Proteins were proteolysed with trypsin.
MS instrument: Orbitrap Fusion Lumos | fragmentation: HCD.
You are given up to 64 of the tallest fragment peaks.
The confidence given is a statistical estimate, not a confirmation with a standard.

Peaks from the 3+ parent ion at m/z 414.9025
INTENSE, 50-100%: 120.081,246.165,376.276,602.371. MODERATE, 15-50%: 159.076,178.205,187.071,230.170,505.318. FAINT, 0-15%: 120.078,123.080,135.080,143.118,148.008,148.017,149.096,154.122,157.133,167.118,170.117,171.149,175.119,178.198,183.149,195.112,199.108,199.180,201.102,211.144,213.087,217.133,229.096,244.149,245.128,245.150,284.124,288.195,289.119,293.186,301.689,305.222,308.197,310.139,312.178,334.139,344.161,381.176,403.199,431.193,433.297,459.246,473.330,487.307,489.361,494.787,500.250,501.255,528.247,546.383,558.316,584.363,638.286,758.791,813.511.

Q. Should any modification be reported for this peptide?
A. Yes, record a TMT 6/10/11-plex tag on K9.

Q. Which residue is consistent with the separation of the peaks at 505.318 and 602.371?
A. The interval measures 97.053 and matches proline (P), residue mass 97.053.

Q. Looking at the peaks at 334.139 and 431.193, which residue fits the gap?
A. The gap comes to 97.054. The residue that fits is proline (P), residue mass 97.053.

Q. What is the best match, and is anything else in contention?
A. DAFPPLPEK(+229.16)
Confidence: 0.99
Alternative assignments: n/a

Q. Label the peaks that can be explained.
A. F immonium 120.081, a_2+ 159.076, int PP-CO 167.118, int PL-CO 183.149, b_2+ 187.071, int PP 195.112, int PL 211.144, int FP-CO 217.133, cleaved tag 230.170, int FP 245.128, y_3++ 301.689, int PPL 308.197, b_3+ 334.139, y_1+ 376.276, a_4+ 403.199, b_4+ 431.193, y_2-H2O+ 487.307, a_5+ 500.250, y_2+ 505.318, b_5+ 528.247, y_3-H2O+ 584.363, y_3+ 602.371